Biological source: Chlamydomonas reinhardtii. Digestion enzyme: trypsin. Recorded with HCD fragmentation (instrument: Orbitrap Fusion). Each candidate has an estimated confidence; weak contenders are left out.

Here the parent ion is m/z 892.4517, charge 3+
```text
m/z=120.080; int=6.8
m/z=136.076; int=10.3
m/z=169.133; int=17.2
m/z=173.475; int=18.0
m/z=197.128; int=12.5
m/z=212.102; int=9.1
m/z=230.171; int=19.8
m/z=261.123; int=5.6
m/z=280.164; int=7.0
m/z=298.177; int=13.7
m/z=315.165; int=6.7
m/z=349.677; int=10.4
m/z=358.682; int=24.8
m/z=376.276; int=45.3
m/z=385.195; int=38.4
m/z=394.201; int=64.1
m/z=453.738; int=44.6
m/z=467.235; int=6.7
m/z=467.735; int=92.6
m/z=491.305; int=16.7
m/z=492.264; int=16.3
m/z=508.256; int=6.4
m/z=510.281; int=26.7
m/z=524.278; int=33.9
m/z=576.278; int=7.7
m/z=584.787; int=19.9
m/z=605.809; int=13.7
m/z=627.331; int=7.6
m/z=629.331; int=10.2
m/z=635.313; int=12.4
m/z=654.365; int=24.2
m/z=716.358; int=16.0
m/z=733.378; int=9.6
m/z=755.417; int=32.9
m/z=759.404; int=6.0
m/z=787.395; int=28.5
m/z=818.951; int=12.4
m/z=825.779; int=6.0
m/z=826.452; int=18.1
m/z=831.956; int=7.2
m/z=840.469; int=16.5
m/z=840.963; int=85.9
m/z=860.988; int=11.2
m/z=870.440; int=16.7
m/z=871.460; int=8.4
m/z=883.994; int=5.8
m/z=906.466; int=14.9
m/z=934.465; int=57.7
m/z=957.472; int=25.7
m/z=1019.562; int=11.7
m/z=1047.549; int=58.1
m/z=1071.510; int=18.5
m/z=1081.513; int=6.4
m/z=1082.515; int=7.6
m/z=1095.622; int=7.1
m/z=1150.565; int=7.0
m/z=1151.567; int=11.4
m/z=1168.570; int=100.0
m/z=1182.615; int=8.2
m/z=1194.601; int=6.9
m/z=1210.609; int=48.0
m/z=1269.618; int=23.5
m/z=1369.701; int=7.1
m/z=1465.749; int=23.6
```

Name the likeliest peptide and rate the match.
(tmt)-FDHSAFIYPVTPNSDTYDK(tmt) (prob. 99%)

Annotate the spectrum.
120.08 (Imm-F); 136.08 (Imm-Y); 169.13 (PV-CO internal); 197.13 (PV internal); 212.10 (PN internal); 230.17 (cleaved tag); 261.12 (YP internal); 280.16 (PVT-H2O internal); 298.18 (PVT internal); 315.17 (b3^2); 349.68 (b4-H2O^2); 358.68 (b4^2); 376.28 (y1); 385.20 (b5-H2O^2); 394.20 (b5^2); 467.74 (b6^2); 491.31 (y2); 492.26 (b2); 524.28 (b7^2); 576.28 (y8-NH3^2); 584.79 (y8^2); 605.81 (b8^2); 629.33 (b3); 635.31 (y9^2); 654.37 (y3); 716.36 (b4); 733.38 (y11^2); 755.42 (y4); 759.40 (a5); 787.40 (b5); 870.44 (y5); 871.46 (y13^2); 906.47 (a6); 934.47 (b6); 957.47 (y6); 1047.55 (b7); 1071.51 (y7); 1150.57 (y8-H2O); 1168.57 (y8); 1182.62 (a8); 1210.61 (b8); 1269.62 (y9); 1465.75 (y11)

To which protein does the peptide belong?
Dynein alpha chain, flagellar outer arm (ODA11, Q39610), residues 181 to 199 (not unique: other genes encoding it, 1).

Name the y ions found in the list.
y1, y2, y3, y4, y5, y6, y7, y8, y9, y11 and y13.

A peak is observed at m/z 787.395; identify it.
m/z 787.395, ion b5, the first 5 residues (FDHSA), charge 1+.